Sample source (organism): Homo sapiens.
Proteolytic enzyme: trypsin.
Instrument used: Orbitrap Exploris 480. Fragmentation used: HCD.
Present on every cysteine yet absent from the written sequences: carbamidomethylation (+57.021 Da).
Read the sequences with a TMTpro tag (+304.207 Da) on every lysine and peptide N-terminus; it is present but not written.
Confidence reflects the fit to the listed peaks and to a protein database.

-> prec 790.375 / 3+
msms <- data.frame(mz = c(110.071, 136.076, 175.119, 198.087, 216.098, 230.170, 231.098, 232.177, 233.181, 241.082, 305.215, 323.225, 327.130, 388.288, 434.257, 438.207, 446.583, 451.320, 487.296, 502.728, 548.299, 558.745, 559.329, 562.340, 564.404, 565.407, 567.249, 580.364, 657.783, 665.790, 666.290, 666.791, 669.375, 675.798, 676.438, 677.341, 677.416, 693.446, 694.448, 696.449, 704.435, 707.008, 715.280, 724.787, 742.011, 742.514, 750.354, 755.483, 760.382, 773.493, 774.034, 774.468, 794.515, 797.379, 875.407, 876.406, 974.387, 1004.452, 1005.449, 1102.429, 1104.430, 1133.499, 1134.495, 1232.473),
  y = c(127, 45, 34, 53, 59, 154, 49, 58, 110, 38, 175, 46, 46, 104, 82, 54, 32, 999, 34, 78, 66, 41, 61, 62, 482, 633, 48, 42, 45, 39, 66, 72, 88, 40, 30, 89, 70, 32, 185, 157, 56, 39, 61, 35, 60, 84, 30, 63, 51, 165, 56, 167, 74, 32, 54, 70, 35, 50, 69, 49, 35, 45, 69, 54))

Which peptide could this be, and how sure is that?
ENET(ph)DEENTEVMIK
Posterior probability: 99%

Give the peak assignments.
305.215 whole tag
434.257 b(1)
451.320 y(1)
548.299 b(2)
564.404 y(2)
677.341 b(3)
760.382 b(4)-H3PO4
794.515 y(4)
875.407 b(5)-H3PO4
1004.452 b(6)-H3PO4
1102.429 b(6)
1133.499 b(7)-H3PO4